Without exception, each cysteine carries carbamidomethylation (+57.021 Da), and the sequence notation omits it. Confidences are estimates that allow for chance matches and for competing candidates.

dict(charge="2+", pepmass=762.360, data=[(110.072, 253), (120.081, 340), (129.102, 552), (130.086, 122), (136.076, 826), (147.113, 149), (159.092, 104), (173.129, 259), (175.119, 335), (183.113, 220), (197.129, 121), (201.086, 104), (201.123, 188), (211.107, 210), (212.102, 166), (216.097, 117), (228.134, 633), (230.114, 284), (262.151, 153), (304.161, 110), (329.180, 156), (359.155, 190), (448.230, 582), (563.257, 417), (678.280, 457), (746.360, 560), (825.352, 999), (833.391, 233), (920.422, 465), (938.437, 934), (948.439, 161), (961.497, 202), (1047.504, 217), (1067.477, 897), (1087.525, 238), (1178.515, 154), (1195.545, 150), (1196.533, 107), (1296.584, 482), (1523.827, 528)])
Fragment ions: 175.12 -> y1, 262.15 -> y2, 448.23 -> y3, 563.26 -> y4, 678.28 -> y5, 825.35 -> y6, 938.44 -> y7, 1067.48 -> y8, 1195.55 -> y9, 1296.58 -> y10, 228.13 -> b2, 329.18 -> b3, 920.42 -> y7-H2O, 1178.52 -> y9-NH3, 211.11 -> b2-NH3, 212.10 -> internal TQ-H2O, 216.10 -> internal NT, 230.11 -> internal TQ, 359.16 -> internal TQE, 120.08 -> imm. F, 159.09 -> imm. W
Call: LNTQELFDDWSR, probability 99%
Modified residues: none
Theoretical neutral mass: 1522.7052 Da
Backbone bonds with an ion: 10 of 11

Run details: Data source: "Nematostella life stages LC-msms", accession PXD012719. Biological source: Nematostella vectensis. Protease: trypsin. Instrument of acquisition: Q Exactive. Multiply charged fragments may be listed at their singly charged m/z, since the data were charge-deconvoluted.